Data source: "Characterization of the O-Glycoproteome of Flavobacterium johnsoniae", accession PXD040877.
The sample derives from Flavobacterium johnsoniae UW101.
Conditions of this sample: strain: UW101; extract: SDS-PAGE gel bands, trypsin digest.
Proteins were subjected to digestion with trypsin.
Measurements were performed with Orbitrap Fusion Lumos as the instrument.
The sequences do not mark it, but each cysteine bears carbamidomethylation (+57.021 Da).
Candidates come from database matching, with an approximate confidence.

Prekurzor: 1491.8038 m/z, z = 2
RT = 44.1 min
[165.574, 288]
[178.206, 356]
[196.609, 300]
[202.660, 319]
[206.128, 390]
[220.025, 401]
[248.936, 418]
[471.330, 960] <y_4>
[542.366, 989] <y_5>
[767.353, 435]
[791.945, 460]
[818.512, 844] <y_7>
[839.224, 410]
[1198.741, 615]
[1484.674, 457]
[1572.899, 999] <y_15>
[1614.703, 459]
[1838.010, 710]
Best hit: LANTTSSGISTITYGDTTPALVYIAPVKK (confidence 60%)
Measured neutral mass: 2981.593 Da